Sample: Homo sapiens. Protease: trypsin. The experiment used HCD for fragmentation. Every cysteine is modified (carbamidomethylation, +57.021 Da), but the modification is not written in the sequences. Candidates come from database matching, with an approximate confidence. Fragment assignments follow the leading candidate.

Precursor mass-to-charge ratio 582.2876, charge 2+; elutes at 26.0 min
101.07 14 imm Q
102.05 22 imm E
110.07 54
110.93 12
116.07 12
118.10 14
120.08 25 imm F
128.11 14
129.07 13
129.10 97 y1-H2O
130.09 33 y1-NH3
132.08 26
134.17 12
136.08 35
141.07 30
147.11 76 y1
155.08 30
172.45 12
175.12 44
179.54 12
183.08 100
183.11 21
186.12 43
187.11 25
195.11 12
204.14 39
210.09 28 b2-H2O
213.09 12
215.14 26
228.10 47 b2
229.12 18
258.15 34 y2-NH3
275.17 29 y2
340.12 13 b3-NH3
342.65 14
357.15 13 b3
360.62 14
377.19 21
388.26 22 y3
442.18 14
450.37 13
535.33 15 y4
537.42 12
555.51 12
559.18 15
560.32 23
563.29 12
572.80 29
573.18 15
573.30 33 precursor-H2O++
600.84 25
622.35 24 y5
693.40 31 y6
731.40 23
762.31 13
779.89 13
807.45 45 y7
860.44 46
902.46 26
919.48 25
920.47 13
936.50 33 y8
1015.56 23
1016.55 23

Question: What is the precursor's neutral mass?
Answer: It is 1162.561 Da, since (m/z − 1.00728) × 2 gives that value.

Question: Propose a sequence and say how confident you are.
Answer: {"[Acetyl]-ANENASFLQK": 0.99}

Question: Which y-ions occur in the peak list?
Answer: y1, y2, y3, y4, y5, y6, y7 and y8.